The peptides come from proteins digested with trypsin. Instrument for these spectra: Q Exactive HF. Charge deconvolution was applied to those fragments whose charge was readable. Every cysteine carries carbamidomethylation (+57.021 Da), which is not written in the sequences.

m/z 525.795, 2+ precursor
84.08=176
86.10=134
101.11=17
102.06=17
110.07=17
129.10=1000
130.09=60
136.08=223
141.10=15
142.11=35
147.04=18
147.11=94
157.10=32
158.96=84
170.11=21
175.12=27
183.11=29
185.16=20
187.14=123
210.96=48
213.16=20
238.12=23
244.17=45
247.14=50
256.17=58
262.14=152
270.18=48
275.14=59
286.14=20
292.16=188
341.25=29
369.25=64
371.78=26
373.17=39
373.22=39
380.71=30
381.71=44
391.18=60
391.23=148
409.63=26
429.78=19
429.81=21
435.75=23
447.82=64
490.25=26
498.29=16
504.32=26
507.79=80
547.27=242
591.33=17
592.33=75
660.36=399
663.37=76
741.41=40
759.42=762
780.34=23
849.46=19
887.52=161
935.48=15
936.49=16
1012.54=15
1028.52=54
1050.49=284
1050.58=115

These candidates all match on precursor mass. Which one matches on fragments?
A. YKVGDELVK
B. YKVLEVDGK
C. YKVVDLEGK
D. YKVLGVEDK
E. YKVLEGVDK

Choice D (YKVLGVEDK).

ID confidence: secure
Fragment assignments:
ion	m/z
immonium K-17	84.08
immonium L/I	86.10
immonium K	101.11
immonium E	102.06
y1-18	129.10
y1-17	130.09
immonium Y	136.08
y1	147.11
int(GV)	157.10
int(VL-28)	185.16
int(VL)	213.16
y2	262.14
int(VLG)	270.18
b2-17	275.14
int(GVE)	286.14
b2	292.16
int(KVL)	341.25
int(VLGV)	369.25
y3-18	373.17
b3-18	373.22
y3	391.18
b3	391.23
y8-17^2	435.75
y4	490.25
b4	504.32
y5	547.27
y6	660.36
y7-18	741.41
y7	759.42
y8	887.52
p	1050.58